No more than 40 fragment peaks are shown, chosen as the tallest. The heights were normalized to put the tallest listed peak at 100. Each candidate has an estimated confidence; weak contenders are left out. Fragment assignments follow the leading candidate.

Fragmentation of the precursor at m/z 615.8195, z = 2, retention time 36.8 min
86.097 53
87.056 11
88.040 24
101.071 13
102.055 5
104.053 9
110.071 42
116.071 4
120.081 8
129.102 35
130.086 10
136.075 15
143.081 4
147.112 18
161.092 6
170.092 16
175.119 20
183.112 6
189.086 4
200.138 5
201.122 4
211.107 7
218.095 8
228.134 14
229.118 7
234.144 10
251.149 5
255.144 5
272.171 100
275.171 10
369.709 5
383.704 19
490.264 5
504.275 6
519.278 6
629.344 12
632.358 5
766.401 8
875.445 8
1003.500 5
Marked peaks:
86.097: imm L/I
129.102: y1-H2O
88.040: imm D
147.112: y1
228.134: b2
101.071: imm Q
87.056: imm N
234.144: y2
130.086: y1-NH3
875.445: y8
211.107: b2-NH3
519.278: y5
1003.500: y9
632.358: y6
200.138: a2
Matches:
#1 LNQDQLDAVSK | firm
PTMs: none | Formula: C51H87N15O20 | Precursor mass error: -0.6 ppm | Intensity explained: 40% | Bonds covered: 6 of 10 | Organism: Homo sapiens | Neutral mass: 1229.624 Da

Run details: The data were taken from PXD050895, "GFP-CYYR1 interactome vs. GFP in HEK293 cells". Material from Homo sapiens was analysed. Recorded for this sample: strain: HEK293; material: cell lysate; extract: GFP-Trap affinity pull-down. Enzyme used for proteolysis: trypsin. Which instrument and fragmentation? Q Exactive HF-X and HCD.